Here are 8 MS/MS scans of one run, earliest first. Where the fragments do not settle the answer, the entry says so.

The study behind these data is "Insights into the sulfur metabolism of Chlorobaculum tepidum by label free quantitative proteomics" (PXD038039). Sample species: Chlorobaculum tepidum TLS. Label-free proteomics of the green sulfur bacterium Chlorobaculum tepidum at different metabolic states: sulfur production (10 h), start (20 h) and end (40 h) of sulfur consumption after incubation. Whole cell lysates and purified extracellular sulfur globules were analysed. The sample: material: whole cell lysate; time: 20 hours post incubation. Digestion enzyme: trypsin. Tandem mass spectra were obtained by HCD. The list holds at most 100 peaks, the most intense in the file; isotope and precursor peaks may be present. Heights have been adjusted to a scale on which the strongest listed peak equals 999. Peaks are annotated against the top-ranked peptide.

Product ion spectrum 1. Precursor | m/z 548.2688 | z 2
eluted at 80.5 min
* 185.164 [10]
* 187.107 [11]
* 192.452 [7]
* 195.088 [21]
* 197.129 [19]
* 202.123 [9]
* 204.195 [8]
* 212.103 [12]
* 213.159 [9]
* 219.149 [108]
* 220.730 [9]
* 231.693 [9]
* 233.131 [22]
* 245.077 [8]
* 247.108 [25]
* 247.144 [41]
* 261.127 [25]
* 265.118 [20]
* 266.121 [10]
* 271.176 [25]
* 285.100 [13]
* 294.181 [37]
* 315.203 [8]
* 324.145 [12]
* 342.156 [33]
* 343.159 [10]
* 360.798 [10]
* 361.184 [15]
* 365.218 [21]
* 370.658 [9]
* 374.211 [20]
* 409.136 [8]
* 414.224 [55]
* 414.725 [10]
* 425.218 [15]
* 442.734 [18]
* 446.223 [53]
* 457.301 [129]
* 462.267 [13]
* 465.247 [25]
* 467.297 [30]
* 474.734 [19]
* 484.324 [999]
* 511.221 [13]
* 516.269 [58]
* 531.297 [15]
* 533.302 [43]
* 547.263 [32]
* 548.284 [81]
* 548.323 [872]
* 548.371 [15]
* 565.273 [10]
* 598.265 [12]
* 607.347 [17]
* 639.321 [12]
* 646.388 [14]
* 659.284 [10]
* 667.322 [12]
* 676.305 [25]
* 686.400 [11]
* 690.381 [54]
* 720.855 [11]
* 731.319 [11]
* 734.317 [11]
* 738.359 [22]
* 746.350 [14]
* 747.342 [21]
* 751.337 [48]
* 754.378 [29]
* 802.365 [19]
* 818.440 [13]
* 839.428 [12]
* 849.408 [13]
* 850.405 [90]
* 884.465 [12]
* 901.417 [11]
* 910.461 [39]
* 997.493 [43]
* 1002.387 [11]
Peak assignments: 294.18 y2 +FK, 365.22 y3 +A, 607.35 y5 +IE, 754.38 y6 +M[Oxidation], 446.22 y7^2 +H, 474.73 y8^2 +G, 342.16 b3 +FGH, 731.32 b6 +M[Oxidation]IE, 690.38 y6-CH4SO, 414.22 y7-CH4SO^2, 884.47 y8-CH4SO, 442.73 y8-CH4SO^2, 324.15 b3-H2O, 667.32 b6-CH4SO, 738.36 b7-CH4SO, 516.27 precursor-CH4SO^2, 343.16 b3 M+1, 414.73 y7-CH4SO^2 M+1
Putative peptide: FGHM[Oxidation]IEAFK (0.90)
Precursor mass error: +1.0 ppm
Bond coverage: 6 of 8
Order taken from the database: I5-E6, F8-K9
Apparently also in the isolation window: KKTEIAAGPAEWADR, 3+, precursor 548.29. Ions: 361.18 y3, 547.26 y4, 676.31 y5, 747.34 y6, 901.42 y8

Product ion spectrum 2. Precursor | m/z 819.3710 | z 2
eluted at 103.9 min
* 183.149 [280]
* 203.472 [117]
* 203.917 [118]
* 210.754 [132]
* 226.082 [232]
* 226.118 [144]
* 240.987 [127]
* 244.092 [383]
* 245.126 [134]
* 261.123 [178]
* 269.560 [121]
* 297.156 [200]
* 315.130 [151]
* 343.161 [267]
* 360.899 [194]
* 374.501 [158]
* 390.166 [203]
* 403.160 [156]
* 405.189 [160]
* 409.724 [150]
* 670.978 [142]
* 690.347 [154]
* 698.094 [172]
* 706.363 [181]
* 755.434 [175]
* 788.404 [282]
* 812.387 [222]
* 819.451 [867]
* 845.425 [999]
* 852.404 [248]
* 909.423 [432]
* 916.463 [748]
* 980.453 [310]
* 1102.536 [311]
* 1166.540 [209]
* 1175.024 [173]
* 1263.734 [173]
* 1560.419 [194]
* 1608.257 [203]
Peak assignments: 852.40 y8, 909.42 y9 +G, 980.45 y10 +A, 1166.54 y11 +W, 244.09 b2 +EN, 343.16 b3 +V, 788.40 y8-CH4SO, 845.43 y9-CH4SO, 916.46 y10-CH4SO, 1102.54 y11-CH4SO, 226.08 b2-H2O, 226.12 int AGP
Putative peptide: ENVEWAGPGFASM[Oxidation]AR (0.90)
Precursor mass error: -1.8 ppm
Bond coverage: 6 of 14
Order taken from the database: E1-N2, P8-R15

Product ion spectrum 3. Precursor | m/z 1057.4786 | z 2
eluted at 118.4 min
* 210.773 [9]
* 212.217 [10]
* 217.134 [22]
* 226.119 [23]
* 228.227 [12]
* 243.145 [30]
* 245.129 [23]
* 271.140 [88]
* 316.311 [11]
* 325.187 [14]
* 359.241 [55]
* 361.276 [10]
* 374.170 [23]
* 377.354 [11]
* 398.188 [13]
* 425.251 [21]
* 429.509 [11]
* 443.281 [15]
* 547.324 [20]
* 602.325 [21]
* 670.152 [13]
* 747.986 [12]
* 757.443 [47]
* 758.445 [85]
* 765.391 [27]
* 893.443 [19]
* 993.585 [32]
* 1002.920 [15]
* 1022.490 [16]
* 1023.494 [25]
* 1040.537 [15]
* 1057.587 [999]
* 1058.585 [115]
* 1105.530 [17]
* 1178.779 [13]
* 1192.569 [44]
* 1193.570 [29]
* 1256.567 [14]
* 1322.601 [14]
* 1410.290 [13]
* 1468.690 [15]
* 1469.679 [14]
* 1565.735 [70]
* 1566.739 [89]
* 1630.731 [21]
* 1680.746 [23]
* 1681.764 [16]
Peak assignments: 359.24 y3 +AIR, 602.33 y6 +GAD, 765.39 y7 +Y, 893.44 y8 +Q, 1022.49 y9 +E, 1256.57 y11 +SM[Oxidation], 271.14 b3 +GNV, 1105.53 y10-CH4SO, 1192.57 y11-CH4SO, 1565.74 y14-CH4SO, 1680.75 y15-CH4SO, 243.15 a3, 374.17 int PFE, 1193.57 y11-CH4SO M+1, 1566.74 y14-CH4SO M+1
Putative peptide: GNVVDPFESM[Oxidation]EQYGADAIR (0.90)
Precursor mass error: +0.2 ppm
Bond coverage: 7 of 18
Order taken from the database: G1-V3, V4-E8, S9-M10, G14-D16, A17-R19

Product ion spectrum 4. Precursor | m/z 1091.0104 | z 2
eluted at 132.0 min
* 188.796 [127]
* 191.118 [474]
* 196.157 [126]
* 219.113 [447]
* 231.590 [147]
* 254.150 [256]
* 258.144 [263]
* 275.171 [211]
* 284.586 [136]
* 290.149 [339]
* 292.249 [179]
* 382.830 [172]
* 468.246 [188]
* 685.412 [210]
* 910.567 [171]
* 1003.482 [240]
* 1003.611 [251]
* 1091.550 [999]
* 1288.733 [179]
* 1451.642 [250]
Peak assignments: 275.17 y2 +QK, 219.11 b2 +AF, 290.15 b3 +A, 258.14 y2-NH3, 191.12 a2, 254.15 int PGV, 468.25 int PGVVD
Putative peptide: AFASTPGVVDVDWM[Oxidation]VEADQK (0.60); else something unlisted (0.40)

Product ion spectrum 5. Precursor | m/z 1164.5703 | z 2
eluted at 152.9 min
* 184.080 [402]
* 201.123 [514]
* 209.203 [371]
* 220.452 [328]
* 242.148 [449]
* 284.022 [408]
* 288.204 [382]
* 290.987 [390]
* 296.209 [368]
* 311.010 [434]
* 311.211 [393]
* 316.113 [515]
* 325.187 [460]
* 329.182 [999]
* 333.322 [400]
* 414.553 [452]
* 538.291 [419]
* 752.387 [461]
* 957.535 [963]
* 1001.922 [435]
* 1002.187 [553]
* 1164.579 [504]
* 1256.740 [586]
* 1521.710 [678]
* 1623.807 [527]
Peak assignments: 538.29 y4, 752.39 y6 +VD, 1521.71 y13, 201.12 b2 +SI, 329.18 b3 +Q
Putative peptide: SIQITYTFTGDSYVVDYDLK (0.90)
Precursor mass error: +2.2 ppm
Bond coverage: 5 of 19
Order taken from the database: S1-I2, I4-T7, F8-V14, V15-D16, Y17-K20

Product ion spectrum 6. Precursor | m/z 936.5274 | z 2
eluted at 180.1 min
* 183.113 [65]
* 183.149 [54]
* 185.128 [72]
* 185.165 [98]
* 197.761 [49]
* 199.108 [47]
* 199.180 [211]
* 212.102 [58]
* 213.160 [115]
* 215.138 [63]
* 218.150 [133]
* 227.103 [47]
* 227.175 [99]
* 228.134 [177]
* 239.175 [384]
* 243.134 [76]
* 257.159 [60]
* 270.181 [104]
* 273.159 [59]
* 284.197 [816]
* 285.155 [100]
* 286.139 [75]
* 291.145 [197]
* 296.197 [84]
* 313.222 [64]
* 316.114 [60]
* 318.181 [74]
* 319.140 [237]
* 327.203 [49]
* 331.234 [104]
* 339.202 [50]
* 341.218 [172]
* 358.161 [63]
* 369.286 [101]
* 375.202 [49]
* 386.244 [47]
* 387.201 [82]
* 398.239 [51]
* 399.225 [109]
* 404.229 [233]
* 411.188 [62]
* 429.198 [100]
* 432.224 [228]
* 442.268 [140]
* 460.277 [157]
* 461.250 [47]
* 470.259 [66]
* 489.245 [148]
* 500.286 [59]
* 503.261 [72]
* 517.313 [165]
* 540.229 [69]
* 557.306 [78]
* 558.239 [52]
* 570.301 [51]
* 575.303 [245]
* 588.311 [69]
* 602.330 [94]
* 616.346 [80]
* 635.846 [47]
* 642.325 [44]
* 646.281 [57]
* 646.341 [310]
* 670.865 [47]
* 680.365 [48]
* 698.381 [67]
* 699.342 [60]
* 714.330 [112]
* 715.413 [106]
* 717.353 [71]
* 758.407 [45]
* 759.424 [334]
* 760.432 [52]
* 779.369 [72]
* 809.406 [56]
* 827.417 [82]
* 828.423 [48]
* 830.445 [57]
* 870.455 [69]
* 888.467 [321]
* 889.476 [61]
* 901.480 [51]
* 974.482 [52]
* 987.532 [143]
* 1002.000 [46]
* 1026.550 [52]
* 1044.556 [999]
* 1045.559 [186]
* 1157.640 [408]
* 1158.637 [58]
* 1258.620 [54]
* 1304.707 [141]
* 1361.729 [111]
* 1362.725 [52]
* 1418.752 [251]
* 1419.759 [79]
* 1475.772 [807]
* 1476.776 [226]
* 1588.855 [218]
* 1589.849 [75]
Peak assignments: 218.15 y2 +AK, 331.23 y3 +L, 460.28 y4 +E, 575.30 y5 +D, 646.34 y6 +A, 759.42 y7 +L, 888.47 y8 +E, 987.53 y9 +V, 1044.56 y10 +G, 1157.64 y11 +I, 1304.71 y12 +F, 1361.73 y13 +G, 1418.75 y14 +G, 1475.77 y15 +G, 1588.86 y16 +I, 284.20 b3 +VAI, 715.41 b8, 313.22 y3-H2O, 442.27 y4-H2O, 870.46 y8-H2O, 1026.55 y10-H2O, 185.13 int AI, 199.18 int II-CO, 215.14 int EL-CO, 227.18 int II, 228.13 int IGG, 243.13 int EL, 270.18 int IGV, 285.16 int IGGG, 286.14 int GVE, 316.11 int ADE, 318.18 int GFI, 319.14 int GGGF, 341.22 int IIGG, 358.16 int DEL, 375.20 int GGFI, 399.23 int IGVE, 429.20 int ELAD, 760.43 y7 M+1, 889.48 y8 M+1, 1045.56 y10 M+1, 1158.64 y11 M+1, 1362.73 y13 M+1, 1419.76 y14 M+1, 1476.78 y15 M+1, 1589.85 y16 M+1
Putative peptide: VAIIGGGFIGVELADELAK (0.99)
Precursor mass error: -0.1 ppm
Bond coverage: 15 of 18
Order taken from the database: V1-I3, A18-K19

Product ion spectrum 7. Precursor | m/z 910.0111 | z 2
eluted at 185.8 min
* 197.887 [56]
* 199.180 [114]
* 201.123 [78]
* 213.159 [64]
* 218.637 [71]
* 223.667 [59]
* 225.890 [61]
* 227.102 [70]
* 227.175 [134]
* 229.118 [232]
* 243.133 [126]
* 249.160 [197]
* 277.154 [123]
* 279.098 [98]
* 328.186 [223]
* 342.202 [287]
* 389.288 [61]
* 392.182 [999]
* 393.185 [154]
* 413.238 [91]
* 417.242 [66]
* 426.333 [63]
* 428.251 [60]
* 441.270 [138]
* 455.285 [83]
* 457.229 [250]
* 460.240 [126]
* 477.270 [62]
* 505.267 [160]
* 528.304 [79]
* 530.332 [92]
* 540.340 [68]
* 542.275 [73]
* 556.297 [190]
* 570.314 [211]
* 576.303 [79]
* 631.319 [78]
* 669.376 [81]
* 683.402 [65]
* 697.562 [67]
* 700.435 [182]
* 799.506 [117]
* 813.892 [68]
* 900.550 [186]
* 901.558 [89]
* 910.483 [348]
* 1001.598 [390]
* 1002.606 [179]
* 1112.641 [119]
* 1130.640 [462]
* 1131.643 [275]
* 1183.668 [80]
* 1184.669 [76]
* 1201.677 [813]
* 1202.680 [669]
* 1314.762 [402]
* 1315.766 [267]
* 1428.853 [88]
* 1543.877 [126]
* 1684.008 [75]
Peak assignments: 417.24 y3 +LER, 530.33 y4 +L, 700.44 y6 +AV, 799.51 y7 +V, 900.55 y8 +T, 1001.60 y9 +T, 1130.64 y10 +E, 1201.68 y11 +A, 1314.76 y12 +L, 277.15 b2 +IY, 392.18 b3 +D, 505.27 b4 +L, 683.40 y6-NH3, 1183.67 y11-H2O, 249.16 a2, 477.27 a4, 199.18 int LL-CO, 201.12 int TV, 213.16 int VL, 227.18 int LL, 229.12 int DL, 243.13 int LE, 279.10 int YD, 342.20 int DLL, 413.24 int DLLA, 455.29 int VLLE, 393.19 b3 M+1, 901.56 y8 M+1, 1002.61 y9 M+1, 1131.64 y10 M+1, 1184.67 y11-H2O M+1, 1202.68 y11 M+1, 1315.77 y12 M+1
Putative peptide: IYDLLAETTVAVLLER (0.99)
Precursor mass error: -3.4 ppm
Bond coverage: 11 of 15
Order taken from the database: I1-Y2, A11-V12, L14-R16

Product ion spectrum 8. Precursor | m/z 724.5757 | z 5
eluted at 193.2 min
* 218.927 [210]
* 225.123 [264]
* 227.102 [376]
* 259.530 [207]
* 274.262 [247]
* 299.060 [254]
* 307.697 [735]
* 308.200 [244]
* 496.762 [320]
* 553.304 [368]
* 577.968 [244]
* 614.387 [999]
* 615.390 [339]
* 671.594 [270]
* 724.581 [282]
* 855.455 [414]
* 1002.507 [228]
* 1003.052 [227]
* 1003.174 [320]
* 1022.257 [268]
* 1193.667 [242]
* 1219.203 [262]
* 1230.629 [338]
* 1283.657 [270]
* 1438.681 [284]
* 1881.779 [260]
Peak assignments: 614.39 y5, 307.70 y5^2, 1002.51 y9, 1230.63 y11 +ID, 855.46 b8, 496.76 b9^2 +H, 553.30 b10^2 +L, 1283.66 y12-H2O, 724.58 precursor^5, 227.10 int PE, 308.20 y5^2 M+1, 615.39 y5 M+1
Putative peptide: KQTPESLAHLLLEESYELVHAIDTGDDPELKK (0.60); else something unlisted (0.40)